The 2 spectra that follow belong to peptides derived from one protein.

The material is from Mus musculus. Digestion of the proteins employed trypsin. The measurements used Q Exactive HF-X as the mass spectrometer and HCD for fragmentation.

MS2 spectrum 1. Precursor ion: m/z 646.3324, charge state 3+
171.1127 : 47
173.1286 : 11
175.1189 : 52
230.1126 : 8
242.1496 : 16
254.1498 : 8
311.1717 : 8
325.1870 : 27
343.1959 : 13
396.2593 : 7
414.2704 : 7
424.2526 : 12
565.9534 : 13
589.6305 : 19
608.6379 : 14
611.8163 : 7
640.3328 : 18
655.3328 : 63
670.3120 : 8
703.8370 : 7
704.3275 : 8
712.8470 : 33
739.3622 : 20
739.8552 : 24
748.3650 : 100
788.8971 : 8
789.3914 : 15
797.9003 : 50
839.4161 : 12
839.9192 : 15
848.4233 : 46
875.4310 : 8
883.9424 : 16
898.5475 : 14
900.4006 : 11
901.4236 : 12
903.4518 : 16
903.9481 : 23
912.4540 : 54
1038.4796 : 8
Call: LGATVADSGVGRTEEYRR - 0.99
Fragment matches:
171.1127 : 47 = b2
173.1286 : 11 = unknown
175.1189 : 52 = y1
230.1126 : 8 = internal GAT
242.1496 : 16 = b3
254.1498 : 8 = unknown
311.1717 : 8 = unknown
325.1870 : 27 = b4-H2O
343.1959 : 13 = b4
396.2593 : 7 = unknown
414.2704 : 7 = unknown
424.2526 : 12 = b5-H2O
565.9534 : 13 = y15+++
589.6305 : 19 = y16+++
608.6379 : 14 = y17+++
611.8163 : 7 = y10++
640.3328 : 18 = precursor-H2O+++
655.3328 : 63 = y11++
670.3120 : 8 = unknown
703.8370 : 7 = y12-H2O++
704.3275 : 8 = y12-NH3++
712.8470 : 33 = y12++
739.3622 : 20 = y13-H2O++
739.8552 : 24 = y13-NH3++
748.3650 : 100 = y13++
788.8971 : 8 = y14-H2O++
789.3914 : 15 = y14-NH3++
797.9003 : 50 = y14++
839.4161 : 12 = y15-H2O++
839.9192 : 15 = y15-H2O++ 13C
848.4233 : 46 = y15++
875.4310 : 8 = y16-NH3++
883.9424 : 16 = y16++
898.5475 : 14 = unknown
900.4006 : 11 = unknown
901.4236 : 12 = unknown
903.4518 : 16 = y17-H2O++
903.9481 : 23 = y17-NH3++
912.4540 : 54 = y17++
1038.4796 : 8 = unknown

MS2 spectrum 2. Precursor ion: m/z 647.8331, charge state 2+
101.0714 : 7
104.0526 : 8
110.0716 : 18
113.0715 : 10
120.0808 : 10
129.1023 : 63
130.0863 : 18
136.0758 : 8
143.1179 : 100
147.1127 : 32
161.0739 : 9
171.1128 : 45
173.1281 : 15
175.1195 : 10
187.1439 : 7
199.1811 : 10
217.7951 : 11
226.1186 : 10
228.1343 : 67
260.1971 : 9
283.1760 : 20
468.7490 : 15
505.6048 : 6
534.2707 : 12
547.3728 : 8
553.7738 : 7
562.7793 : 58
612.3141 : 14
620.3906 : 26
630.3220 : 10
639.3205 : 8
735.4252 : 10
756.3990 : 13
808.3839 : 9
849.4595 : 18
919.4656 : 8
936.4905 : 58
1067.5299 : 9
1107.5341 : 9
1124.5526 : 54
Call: AVGMSNDGRFLK - 0.99
Fragment matches:
101.0714 : 7 = unknown
104.0526 : 8 = imm. M
110.0716 : 18 = unknown
113.0715 : 10 = unknown
120.0808 : 10 = imm. F
129.1023 : 63 = y1-H2O
130.0863 : 18 = y1-NH3
136.0758 : 8 = unknown
143.1179 : 100 = a2
147.1127 : 32 = y1
161.0739 : 9 = unknown
171.1128 : 45 = b2
173.1281 : 15 = unknown
175.1195 : 10 = unknown
187.1439 : 7 = unknown
199.1811 : 10 = unknown
217.7951 : 11 = unknown
226.1186 : 10 = unknown
228.1343 : 67 = b3
260.1971 : 9 = y2
283.1760 : 20 = unknown
468.7490 : 15 = y8++
505.6048 : 6 = unknown
534.2707 : 12 = y9++
547.3728 : 8 = unknown
553.7738 : 7 = y10-H2O++
562.7793 : 58 = y10++
612.3141 : 14 = y11++
620.3906 : 26 = y5
630.3220 : 10 = unknown
639.3205 : 8 = precursor-NH3++
735.4252 : 10 = unknown
756.3990 : 13 = unknown
808.3839 : 9 = unknown
849.4595 : 18 = y7
919.4656 : 8 = y8-NH3
936.4905 : 58 = y8
1067.5299 : 9 = y9
1107.5341 : 9 = y10-NH3
1124.5526 : 54 = y10

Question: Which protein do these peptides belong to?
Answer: Serine/threonine-protein kinase WNK1 (Wnk1, P83741).